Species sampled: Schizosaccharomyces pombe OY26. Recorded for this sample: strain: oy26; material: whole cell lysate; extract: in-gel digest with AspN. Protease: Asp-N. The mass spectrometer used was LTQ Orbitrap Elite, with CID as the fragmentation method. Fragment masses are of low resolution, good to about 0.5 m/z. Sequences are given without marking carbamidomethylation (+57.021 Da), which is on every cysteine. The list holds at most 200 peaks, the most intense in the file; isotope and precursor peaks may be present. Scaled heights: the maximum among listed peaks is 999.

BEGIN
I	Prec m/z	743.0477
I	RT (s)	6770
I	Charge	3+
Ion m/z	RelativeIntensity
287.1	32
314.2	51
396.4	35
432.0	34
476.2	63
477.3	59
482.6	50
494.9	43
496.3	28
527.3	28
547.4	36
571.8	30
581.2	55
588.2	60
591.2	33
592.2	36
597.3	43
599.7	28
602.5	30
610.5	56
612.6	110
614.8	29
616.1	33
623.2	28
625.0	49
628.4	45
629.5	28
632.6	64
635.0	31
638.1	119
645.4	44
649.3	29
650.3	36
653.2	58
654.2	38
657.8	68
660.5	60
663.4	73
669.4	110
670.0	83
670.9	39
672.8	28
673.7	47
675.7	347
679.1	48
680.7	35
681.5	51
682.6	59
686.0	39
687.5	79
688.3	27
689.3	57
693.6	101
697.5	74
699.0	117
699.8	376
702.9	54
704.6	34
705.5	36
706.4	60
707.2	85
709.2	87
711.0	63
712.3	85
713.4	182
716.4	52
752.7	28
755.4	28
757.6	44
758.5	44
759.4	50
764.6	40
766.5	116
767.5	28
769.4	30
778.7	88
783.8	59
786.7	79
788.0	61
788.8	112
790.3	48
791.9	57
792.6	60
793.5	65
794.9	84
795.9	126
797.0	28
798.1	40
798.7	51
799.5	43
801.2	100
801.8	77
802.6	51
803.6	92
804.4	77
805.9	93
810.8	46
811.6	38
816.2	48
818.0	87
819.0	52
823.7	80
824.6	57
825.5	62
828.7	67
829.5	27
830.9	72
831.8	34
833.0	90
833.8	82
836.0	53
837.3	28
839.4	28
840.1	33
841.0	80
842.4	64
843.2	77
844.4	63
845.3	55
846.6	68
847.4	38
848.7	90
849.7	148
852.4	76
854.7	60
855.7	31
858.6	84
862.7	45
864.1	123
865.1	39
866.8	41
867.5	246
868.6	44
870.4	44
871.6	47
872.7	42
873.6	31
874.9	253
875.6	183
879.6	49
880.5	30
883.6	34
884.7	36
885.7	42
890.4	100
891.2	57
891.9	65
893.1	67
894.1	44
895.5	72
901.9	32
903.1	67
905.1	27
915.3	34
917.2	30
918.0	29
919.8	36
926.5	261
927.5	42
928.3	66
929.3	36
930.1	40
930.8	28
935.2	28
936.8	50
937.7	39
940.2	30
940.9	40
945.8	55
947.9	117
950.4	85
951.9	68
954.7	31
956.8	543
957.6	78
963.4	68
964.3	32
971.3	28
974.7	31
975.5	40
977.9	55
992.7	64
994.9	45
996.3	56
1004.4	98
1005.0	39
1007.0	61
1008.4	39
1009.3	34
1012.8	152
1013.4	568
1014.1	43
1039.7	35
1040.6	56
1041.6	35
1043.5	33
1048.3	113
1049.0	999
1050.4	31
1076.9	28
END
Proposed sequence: DESYPIGKVGQYSPVGAYLAI
Reliability: almost certain
Mods: none; Calculated monoisotopic mass: 2226.1208 Da; Precursor mass error: +0.2 ppm; Cleavages seen: 8 of 20; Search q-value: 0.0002; Source protein: Pyruvate carboxylase (pyr1, Q9UUE1); Position in protein: 77-97; Stretches of unproven order: D1-P5, I6-Y12, V15-A17
Peak labels: b5 (592.2), b12²⁺ (669.4), y7 (706.4), y8 (803.6), b17²⁺ (874.9), y9 or b8 (890.4), b18²⁺ (956.8), b19²⁺ (1013.4), b20²⁺ (1049.0)